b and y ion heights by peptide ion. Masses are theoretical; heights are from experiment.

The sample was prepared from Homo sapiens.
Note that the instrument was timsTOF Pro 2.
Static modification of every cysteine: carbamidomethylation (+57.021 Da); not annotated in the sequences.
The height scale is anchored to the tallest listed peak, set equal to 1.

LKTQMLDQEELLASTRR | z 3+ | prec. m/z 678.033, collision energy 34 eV
```
242.186 = 0.34 b(2)+
343.234 = 0.68 b(3)+
471.293 = 0.43 b(4)+
473.277 = 0.24 y(8)++
519.300 = 0.10 y(4)+
590.337 = 0.22 y(5)+
601.828 = 0.59 y(10)++
602.333 = 0.14 b(5)+
659.341 = 0.47 y(11)++
703.421 = 0.56 y(6)+
715.884 = 0.34 y(12)++
781.404 = 0.38 y(13)++
816.505 = 0.46 y(7)+
830.444 = 0.45 b(7)+
845.433 = 0.68 y(14)++
895.957 = 1.00 y(15)++
945.548 = 0.11 y(8)+
1329.672 = 0.30 b(11)+
```

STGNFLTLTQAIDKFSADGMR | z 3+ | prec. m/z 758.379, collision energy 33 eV
```
360.151 = 0.19 b(4)+
363.181 = 0.59 y(3)+
392.176 = 0.63 y(7)++
456.224 = 0.09 y(8)++
478.208 = 0.42 y(4)+
507.220 = 0.38 b(5)+
513.737 = 0.42 y(9)++
549.245 = 0.32 y(5)+
570.279 = 0.31 y(10)++
605.798 = 0.21 y(11)++
620.304 = 0.25 b(6)+
636.277 = 0.18 y(6)+
669.827 = 0.36 y(12)++
720.351 = 0.96 y(13)++
721.352 = 0.37 b(7)+
776.893 = 0.86 y(14)++
783.345 = 0.26 y(7)+
827.417 = 0.49 y(15)++
883.959 = 1.00 y(16)++
911.440 = 0.56 y(8)+
957.493 = 0.88 y(17)++
1014.515 = 0.43 y(18)++
1026.467 = 0.12 y(9)+
1043.025 = 0.12 y(19)++
1134.579 = 0.11 b(11)+
1139.551 = 0.19 y(10)+
1210.589 = 0.12 y(11)+
1338.647 = 0.11 y(12)+
1439.695 = 0.39 y(13)+
1653.827 = 0.27 y(15)+
```

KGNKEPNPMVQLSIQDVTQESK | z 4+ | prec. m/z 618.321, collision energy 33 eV
```
234.145 = 1.00 y(2)+
246.127 = 0.26 y(4)++
300.167 = 0.36 b(3)+
428.262 = 0.52 b(4)+
491.246 = 0.32 y(4)+
498.750 = 0.61 b(9)++
548.284 = 0.33 b(10)++
557.304 = 0.11 b(5)+
592.294 = 0.38 y(5)+
612.314 = 0.56 b(11)++
688.357 = 0.11 y(12)++
691.362 = 0.56 y(6)+
768.400 = 0.20 b(7)+
806.389 = 0.10 y(7)+
934.448 = 0.43 y(8)+
```

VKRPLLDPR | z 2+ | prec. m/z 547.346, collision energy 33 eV
```
272.172 = 0.73 y(2)+
384.272 = 0.07 b(3)+
481.325 = 0.08 b(4)+
594.409 = 0.35 b(5)+
707.493 = 0.34 b(6)+
822.520 = 1.00 b(7)+
```

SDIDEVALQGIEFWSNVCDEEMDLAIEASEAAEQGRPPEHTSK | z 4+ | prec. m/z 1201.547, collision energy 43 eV
```
560.220 = 0.55 b(5)+
568.794 = 0.87 y(10)++
601.294 = 0.31 y(5)+
659.288 = 0.51 b(6)+
730.325 = 0.26 b(7)+
812.390 = 0.11 y(15)++
843.409 = 0.33 b(8)+
968.972 = 0.28 y(18)++
971.468 = 0.82 b(9)+
1004.490 = 0.33 y(19)++
1028.490 = 0.58 b(10)+
1118.546 = 0.85 y(21)++
1136.581 = 0.47 y(10)+
1141.573 = 0.12 b(11)+
1248.587 = 1.00 y(23)++
1265.623 = 0.44 y(11)+
1270.616 = 0.11 b(12)+
1313.109 = 0.12 y(24)++
1370.622 = 0.13 y(25)++
1417.685 = 0.11 b(13)+
1450.637 = 0.25 y(26)++
1500.172 = 0.23 y(27)++
1557.193 = 0.27 y(28)++
1603.764 = 0.11 b(14)+
1694.809 = 0.26 y(16)+
```